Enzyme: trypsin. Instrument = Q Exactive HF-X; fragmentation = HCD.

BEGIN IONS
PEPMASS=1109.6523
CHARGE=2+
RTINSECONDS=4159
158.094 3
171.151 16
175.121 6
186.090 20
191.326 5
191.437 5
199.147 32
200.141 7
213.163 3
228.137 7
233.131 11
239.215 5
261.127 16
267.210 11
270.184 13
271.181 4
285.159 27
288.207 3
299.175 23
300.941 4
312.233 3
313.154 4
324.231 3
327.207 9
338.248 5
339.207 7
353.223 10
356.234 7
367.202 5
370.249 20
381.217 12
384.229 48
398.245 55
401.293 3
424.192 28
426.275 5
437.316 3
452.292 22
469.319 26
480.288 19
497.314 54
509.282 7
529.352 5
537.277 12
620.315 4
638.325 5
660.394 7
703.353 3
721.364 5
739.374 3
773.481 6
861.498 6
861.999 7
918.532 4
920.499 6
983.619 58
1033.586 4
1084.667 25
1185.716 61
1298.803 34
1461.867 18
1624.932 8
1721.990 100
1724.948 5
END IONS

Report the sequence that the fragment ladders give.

The 2+ precursor ion, m/z 1109.6523, has neutral mass 2217.290 Da.

y ladder from the C-terminus, baseline water + proton = 19.018:
y1 175.121: +156.103 = R
y2 288.207: +113.086 = L/I
y3 401.293: +113.086 = L/I
y4 529.352: +128.059 = Q
y5 660.394: +131.042 = M
y6 773.481: +113.087 = L/I
y8 983.619: +210.138 = possibly L/I + P (order not shown)
y9 1084.667: +101.048 = T
y10 1185.716: +101.049 = T
y11 1298.803: +113.087 = L/I
y12 1461.867: +163.064 = Y
y13 1624.932: +163.065 = Y
y14 1721.990: +97.058 = P
Difference between MH+ and the last y ion: 496.31 = a gap, left open

Beginning at a proton (1.007), read the b ions from the N-terminus:
b2 199.147: +198.140 = maybe V + V
b3 270.184: +71.037 = A
b4 384.229: +114.045 = N
b5 497.314: +113.085 = L/I
b? 920.499: +423.185 = a gap, left open
b? 1033.586: +113.087 = L/I

These singly charged ions give only part of the sequence: {198.140}ANLPYYLTT{210.138}LMQLLR. L is written for L/I.

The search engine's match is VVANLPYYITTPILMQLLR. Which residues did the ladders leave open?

VV accounts for the 198.140 gap (calc. 198.137).
PI accounts for the 210.138 gap (calc. 210.137).
Total: 2217.260 Da calculated, 2217.290 Da from the precursor.

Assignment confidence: near certain, 99%
Marked peaks:
175.121  y1
288.207  y2
401.293  y3
529.352  y4
660.394  y5
773.481  y6
983.619  y8
1084.667  y9
1185.716  y10
1298.803  y11
1461.867  y12
1624.932  y13
1721.990  y14
861.498  y14^2+
199.147  b2
270.184  b3
384.229  b4
497.314  b5
920.499  b8
1033.586  b9
158.094  y1-17
271.181  y2-17
367.202  b4-17
480.288  b5-17
171.151  a2
356.234  a4
469.319  a5
186.090  int AN
200.141  int NL-28
228.137  int NL
233.131  int PY-28
261.127  int PY
285.159  int VAN
299.175  int ANL
324.231  int PIL
398.245  int VANL
424.192  int PYY
537.277  int LPYY
638.325  int PYYIT
739.374  int PYYITT
861.999  y14^2+ isotope